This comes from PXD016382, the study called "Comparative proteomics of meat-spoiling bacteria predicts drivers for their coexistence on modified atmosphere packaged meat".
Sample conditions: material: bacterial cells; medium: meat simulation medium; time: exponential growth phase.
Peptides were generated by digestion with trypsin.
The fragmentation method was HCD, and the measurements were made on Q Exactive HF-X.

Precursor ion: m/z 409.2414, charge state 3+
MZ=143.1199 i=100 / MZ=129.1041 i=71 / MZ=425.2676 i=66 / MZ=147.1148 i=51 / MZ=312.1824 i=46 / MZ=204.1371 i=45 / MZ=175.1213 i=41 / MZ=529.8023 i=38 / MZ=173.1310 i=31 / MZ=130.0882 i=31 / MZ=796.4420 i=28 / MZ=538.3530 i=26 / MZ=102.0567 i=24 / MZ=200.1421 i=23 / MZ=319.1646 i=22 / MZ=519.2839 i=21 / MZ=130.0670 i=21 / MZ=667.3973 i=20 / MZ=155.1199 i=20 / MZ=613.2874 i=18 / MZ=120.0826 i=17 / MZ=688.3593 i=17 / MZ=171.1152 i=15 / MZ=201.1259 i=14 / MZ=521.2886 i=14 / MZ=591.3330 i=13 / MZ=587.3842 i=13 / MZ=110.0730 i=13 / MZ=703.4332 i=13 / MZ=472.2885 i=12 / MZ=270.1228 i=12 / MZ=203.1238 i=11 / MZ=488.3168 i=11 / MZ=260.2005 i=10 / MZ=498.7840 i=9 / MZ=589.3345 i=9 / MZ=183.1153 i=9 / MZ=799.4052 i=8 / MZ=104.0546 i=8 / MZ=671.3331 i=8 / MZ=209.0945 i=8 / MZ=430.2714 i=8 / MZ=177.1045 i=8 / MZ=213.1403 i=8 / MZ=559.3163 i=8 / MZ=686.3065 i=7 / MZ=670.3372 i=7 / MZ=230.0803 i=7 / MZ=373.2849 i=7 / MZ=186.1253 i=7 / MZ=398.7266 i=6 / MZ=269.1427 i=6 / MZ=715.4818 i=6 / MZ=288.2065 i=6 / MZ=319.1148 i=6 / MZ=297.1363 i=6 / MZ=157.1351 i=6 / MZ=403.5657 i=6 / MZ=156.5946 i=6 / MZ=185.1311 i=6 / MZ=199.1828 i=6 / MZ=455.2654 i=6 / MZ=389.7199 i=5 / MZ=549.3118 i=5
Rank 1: KTSLEEIIHR, 99%
Modified residues: none; Chemical formula: C53H92N16O17; Calculated monoisotopic mass: 1224.6826 Da; Precursor mass error: +16.1 ppm; From protein: Quaternary amine transport ATP-binding protein (CKN69_11000, A0A2R8A0R0); Location: 333-342; Order taken from the database: none
Matched peaks: y3 (425.2676); y2 (312.1824); y1 (175.1213); y6 (796.4420); y4 (538.3530); imm(E) (102.0567); y5 (667.3973); b6 (688.3593); imm(H) (110.0730); y8++ (498.7840); b6-NH3 (671.3331); b4 (430.2714); y3++ (213.1403); b5 (559.3163); y6++ (398.7266); p-NH3+++ (403.5657); y2++ (156.5946); y7++ (455.2654); y6-H2O++ (389.7199); y9++ (549.3118)
Apparently also in the isolation window: GLDNNKVDLIK (3+), giving y1 (147.1148); b2 (171.1152); y2 (260.2005); y3 (373.2849); y4 (488.3168); y5 (587.3842); y6 (715.4818)